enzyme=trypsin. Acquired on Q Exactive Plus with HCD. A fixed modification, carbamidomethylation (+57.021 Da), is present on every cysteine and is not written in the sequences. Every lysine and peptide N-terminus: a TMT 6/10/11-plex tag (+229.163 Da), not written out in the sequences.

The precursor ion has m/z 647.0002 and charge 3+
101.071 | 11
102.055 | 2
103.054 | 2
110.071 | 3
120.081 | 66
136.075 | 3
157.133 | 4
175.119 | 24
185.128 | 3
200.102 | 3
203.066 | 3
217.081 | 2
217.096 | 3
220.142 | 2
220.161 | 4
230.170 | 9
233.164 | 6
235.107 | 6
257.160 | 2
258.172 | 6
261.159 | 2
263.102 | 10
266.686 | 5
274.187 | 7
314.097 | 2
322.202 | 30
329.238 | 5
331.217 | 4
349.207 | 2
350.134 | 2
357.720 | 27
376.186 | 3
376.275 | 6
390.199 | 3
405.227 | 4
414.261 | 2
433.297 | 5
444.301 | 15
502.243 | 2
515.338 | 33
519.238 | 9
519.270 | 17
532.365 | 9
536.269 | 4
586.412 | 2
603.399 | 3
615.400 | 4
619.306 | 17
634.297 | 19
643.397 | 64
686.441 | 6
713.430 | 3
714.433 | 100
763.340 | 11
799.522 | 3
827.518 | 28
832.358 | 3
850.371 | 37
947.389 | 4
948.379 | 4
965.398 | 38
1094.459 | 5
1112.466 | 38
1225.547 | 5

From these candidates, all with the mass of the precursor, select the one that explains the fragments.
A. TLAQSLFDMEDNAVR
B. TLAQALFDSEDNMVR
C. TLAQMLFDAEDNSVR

Option: B; peptide: TLAQALFDSEDNMVR. Matched b and y ion counts: 6 for A, 16 for B and 6 for C.

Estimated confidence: 99%
Assigned peaks: 714.433 (b_5); 120.081 (Imm-F); 643.397 (b_4); 1112.466 (y_9); 965.398 (y_8); 850.371 (y_7); 515.338 (b_3); 827.518 (b_6); 175.119 (y_1); 634.297 (y_5); 519.270 (y_4); 444.301 (b_2); 101.071 (Imm-Q); 763.340 (y_6); 263.102 (int. FD); 230.170 (cleaved tag); 274.187 (y_2); 235.107 (int. FD-CO); 233.164 (int. LF-CO); 686.441 (a_5); 1094.459 (y_9-H2O); 1225.547 (y_10); 157.133 (int. LA-CO); 405.227 (y_3); 947.389 (y_8-H2O); 615.400 (a_4); 948.379 (y_8-NH3); 331.217 (b_1); 832.358 (y_7-H2O); 376.186 (int. LFD); 200.102 (int. AQ); 185.128 (int. LA); 799.522 (a_6); 203.066 (int. DS); 217.081 (int. SE); 257.160 (y_2-NH3); 502.243 (y_4-NH3); 261.159 (int. LF); 102.055 (Imm-E); 350.134 (int. FDS)